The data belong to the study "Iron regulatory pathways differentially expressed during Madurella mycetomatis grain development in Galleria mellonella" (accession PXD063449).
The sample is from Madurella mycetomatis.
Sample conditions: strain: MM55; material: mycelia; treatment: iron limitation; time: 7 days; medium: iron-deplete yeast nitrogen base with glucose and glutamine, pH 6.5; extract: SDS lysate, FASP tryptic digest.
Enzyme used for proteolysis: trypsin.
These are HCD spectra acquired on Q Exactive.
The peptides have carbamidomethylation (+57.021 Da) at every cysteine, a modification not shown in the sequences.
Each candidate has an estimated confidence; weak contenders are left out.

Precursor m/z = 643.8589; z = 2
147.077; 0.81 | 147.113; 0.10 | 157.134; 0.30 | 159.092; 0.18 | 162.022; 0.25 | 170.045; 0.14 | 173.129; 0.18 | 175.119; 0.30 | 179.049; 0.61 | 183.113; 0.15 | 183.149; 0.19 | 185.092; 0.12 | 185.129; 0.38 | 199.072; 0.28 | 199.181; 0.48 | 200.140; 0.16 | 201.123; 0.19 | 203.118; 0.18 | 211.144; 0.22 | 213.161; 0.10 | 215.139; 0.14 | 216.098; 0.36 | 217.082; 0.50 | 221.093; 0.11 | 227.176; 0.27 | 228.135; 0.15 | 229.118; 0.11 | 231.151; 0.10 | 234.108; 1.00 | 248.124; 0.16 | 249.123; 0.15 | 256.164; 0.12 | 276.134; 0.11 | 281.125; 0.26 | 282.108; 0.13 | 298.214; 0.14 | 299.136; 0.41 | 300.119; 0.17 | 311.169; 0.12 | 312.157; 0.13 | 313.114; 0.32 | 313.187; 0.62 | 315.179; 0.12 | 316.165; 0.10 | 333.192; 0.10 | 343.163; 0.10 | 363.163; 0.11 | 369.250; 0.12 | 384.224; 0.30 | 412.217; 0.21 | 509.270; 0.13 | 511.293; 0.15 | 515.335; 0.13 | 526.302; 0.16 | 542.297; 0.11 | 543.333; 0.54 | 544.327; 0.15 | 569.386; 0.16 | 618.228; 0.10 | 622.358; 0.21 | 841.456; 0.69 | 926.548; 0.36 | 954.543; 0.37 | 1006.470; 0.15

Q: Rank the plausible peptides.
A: {"KGFPLPSNIVSQ": "99%"}

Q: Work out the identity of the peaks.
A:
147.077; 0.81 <y1> | 147.113; 0.10 <n/a> | 157.134; 0.30 <n/a> | 159.092; 0.18 <n/a> | 162.022; 0.25 <n/a> | 170.045; 0.14 <n/a> | 173.129; 0.18 <n/a> | 175.119; 0.30 <n/a> | 179.049; 0.61 <n/a> | 183.113; 0.15 <n/a> | 183.149; 0.19 <n/a> | 185.092; 0.12 <n/a> | 185.129; 0.38 <n/a> | 199.072; 0.28 <n/a> | 199.181; 0.48 <n/a> | 200.140; 0.16 <n/a> | 201.123; 0.19 <n/a> | 203.118; 0.18 <n/a> | 211.144; 0.22 <n/a> | 213.161; 0.10 <n/a> | 215.139; 0.14 <n/a> | 216.098; 0.36 <y2-H2O> | 217.082; 0.50 <y2-NH3> | 221.093; 0.11 <n/a> | 227.176; 0.27 <n/a> | 228.135; 0.15 <n/a> | 229.118; 0.11 <n/a> | 231.151; 0.10 <n/a> | 234.108; 1.00 <y2> | 248.124; 0.16 <n/a> | 249.123; 0.15 <n/a> | 256.164; 0.12 <n/a> | 276.134; 0.11 <n/a> | 281.125; 0.26 <PSN-H2O internal> | 282.108; 0.13 <n/a> | 298.214; 0.14 <n/a> | 299.136; 0.41 <PSN internal> | 300.119; 0.17 <n/a> | 311.169; 0.12 <n/a> | 312.157; 0.13 <n/a> | 313.114; 0.32 <n/a> | 313.187; 0.62 <n/a> | 315.179; 0.12 <b3-H2O> | 316.165; 0.10 <b3-NH3> | 333.192; 0.10 <b3> | 343.163; 0.10 <n/a> | 363.163; 0.11 <n/a> | 369.250; 0.12 <n/a> | 384.224; 0.30 <n/a> | 412.217; 0.21 <LPSN internal> | 509.270; 0.13 <PLPSN internal> | 511.293; 0.15 <n/a> | 515.335; 0.13 <a5> | 526.302; 0.16 <b5-NH3> | 542.297; 0.11 <y5-H2O> | 543.333; 0.54 <b5> | 544.327; 0.15 <n/a> | 569.386; 0.16 <n/a> | 618.228; 0.10 <n/a> | 622.358; 0.21 <PLPSNI internal> | 841.456; 0.69 <b8> | 926.548; 0.36 <a9> | 954.543; 0.37 <b9> | 1006.470; 0.15 <n/a>